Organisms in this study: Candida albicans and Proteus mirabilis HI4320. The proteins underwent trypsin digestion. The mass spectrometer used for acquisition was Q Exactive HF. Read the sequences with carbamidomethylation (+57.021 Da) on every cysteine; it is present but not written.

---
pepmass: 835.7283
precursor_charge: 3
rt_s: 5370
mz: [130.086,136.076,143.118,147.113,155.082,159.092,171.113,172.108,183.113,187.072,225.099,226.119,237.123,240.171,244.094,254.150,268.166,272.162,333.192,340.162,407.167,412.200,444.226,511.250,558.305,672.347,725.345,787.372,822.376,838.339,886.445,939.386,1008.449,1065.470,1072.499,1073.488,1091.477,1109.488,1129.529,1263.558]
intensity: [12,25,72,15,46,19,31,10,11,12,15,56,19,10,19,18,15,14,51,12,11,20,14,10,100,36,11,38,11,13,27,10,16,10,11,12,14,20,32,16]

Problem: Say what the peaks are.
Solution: y1 at 147.113 | y2 at 333.192 | y4 at 558.305 | y5 at 672.347 | y6 at 787.372 | y7 at 886.445 | y9 at 1072.499 | y10 at 1129.529 | b2 at 171.113 | b3 at 272.162 | b7 at 822.376 | b9 at 1008.449 | b10 at 1109.488 | b12 at 1263.558 | y1-NH3 at 130.086 | y3-NH3 at 444.226 | b3-H2O at 254.150 | b10-H2O at 1091.477 | a2 at 143.118 | PG internal at 155.082 | GE internal at 187.072 | SH internal at 225.099 | PQ internal at 226.119 | GGE internal at 244.094 | PGL internal at 268.166 | NPQ internal at 340.162 | PQW internal at 412.200 | PGLGGE internal at 511.250 | imm(Y) at 136.076 | imm(W) at 159.092

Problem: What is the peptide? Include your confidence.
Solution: GITYYSHGETPGLGGEVDNPQWK
P(correct): 0.99
Close rivals: none in contention

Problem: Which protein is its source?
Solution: Na(+)-translocating NADH-quinone reductase subunit C (nqrC, B4EUT6, Proteus mirabilis), residues 168 to 190.

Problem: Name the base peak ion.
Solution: Peak m/z 558.305 -> y4: the last 4 residues (PQWK), charge 1+.

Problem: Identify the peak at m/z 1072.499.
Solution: Ion y9 is the peak at m/z 1072.499: the last 9 residues (GEVDNPQWK), charge 1+.

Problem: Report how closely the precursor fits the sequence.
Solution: The calculated m/z comes out at 835.7275, for an error of +0.9 ppm.